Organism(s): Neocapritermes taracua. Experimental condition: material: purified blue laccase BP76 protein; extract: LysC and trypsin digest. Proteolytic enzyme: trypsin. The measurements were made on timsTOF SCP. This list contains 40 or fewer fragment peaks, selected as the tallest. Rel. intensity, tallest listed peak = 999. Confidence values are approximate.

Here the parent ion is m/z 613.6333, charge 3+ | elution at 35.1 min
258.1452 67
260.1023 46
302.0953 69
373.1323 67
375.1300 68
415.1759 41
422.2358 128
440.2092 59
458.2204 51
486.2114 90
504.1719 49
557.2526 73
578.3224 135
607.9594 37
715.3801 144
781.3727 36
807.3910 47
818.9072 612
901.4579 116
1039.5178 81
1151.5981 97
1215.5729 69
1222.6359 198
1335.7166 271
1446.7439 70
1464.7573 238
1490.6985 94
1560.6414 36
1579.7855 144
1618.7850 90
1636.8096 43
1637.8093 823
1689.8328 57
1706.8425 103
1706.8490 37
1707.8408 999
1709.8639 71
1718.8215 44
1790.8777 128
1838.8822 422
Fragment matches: 258.1452 -> y2-NH3+; 260.1023 -> b3+; 302.0953 -> int. GN[Deamidated]E; 373.1323 -> int. AGN[Deamidated]E; 375.1300 -> b4+; 415.1759 -> int. GN[Deamidated]EL; 422.2358 -> y3+; 504.1719 -> b5+; 578.3224 -> y5+; 607.9594 -> prec-NH3+++; 715.3801 -> y6+; 818.9072 -> y14++; 901.4579 -> y7+; 1151.5981 -> y9+; 1222.6359 -> y10+; 1335.7166 -> y11+; 1446.7439 -> y12-H2O+; 1464.7573 -> y12+; 1579.7855 -> y13+; 1618.7850 -> y14-H2O+; 1636.8096 -> y14+; 1689.8328 -> y15-H2O+; 1707.8408 -> y15+; 1838.8822 -> prec+
Sequences that fit:
1. MAGN[Deamidated]ELAIHWHGVFQK [confident]
Molecular formula: C84H123N23O22S
Calculated monoisotopic mass: 1837.8934 Da
Precursor mass error: -8.3 ppm
Explained intensity: 70%
Backbone bonds with an ion: 11 of 15
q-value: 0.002
Source protein: Laccase BP76 (A0A0S3AND7)
Location: 130-145
Measured neutral mass: 1837.878 Da